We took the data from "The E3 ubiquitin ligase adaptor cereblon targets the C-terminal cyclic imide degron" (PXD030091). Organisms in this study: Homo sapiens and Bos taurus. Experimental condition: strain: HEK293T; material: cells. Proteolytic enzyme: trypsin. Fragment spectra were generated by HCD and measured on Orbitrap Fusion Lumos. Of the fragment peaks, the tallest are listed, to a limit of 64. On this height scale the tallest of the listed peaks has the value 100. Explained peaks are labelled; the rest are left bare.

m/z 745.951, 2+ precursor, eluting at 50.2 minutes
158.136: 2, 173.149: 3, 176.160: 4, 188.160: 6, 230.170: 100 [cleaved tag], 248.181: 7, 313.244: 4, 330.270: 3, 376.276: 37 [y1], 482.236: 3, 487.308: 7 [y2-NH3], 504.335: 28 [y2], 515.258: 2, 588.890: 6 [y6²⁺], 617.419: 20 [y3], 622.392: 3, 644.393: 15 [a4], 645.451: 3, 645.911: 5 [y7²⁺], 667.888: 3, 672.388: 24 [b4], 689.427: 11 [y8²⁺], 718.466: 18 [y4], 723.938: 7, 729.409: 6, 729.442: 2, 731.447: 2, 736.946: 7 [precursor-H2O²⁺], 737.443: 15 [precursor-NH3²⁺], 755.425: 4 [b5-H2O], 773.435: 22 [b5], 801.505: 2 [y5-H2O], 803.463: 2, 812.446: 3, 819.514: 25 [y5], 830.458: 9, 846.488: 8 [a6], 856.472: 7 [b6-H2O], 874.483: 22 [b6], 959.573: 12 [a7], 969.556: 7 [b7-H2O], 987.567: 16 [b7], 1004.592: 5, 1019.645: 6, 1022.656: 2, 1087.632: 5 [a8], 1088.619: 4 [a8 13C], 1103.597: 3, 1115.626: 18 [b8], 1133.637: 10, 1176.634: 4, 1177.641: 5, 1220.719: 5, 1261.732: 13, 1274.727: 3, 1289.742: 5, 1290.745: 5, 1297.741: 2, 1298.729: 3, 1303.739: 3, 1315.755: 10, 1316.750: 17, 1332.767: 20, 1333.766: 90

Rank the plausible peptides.
1. [+42.0106]-ASNK[+229.1629]TTLQK[+229.1629] [0.99]

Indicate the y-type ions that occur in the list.
y1, y2, y3, y4, y5, y6, y7 and y8.

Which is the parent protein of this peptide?
Chromobox protein homolog 3 (CBX3, Q13185, Homo sapiens), residues 2 to 10; the same sequence is also encoded elsewhere (other genes: 1).